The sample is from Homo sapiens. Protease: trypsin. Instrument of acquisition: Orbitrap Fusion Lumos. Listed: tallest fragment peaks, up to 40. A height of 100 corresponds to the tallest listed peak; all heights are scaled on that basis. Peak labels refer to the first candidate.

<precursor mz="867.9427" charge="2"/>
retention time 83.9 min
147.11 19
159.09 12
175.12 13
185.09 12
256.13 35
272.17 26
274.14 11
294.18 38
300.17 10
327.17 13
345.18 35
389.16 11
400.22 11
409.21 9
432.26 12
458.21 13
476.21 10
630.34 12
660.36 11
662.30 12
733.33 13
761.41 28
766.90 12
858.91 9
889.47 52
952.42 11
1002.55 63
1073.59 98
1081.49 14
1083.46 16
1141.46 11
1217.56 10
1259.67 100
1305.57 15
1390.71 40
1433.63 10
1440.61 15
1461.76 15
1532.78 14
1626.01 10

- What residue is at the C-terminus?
  R, arginine.

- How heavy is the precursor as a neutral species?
  With 1.00728 as the proton mass, (m/z − 1.00728) × 2 = 1733.871 Da.

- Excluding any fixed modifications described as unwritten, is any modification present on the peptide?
  No reportable modification.

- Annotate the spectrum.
  y1 = 175.12; y3 = 432.26; y5 = 660.36; y6 = 761.41; y7 = 889.47; y8 = 1002.55; y9 = 1073.59; y10 = 1259.67; y10²⁺ = 630.34; y11 = 1390.71; y12 = 1461.76; y13 = 1532.78; y13²⁺ = 766.90; b3 = 274.14; b4 = 345.18; b5 = 476.21; b6 = 662.30; b7 = 733.33; b2-H2O = 185.09; b3-H2O = 256.13; b4-H2O = 327.17; b5-H2O = 458.21; internal AMW = 389.16; imm W = 159.09

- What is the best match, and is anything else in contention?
  TTAAMWALQTVEKER
Chance of being right: 0.99

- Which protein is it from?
  Transmembrane protein 205 (TMEM205, Q6UW68), residues 110 to 124.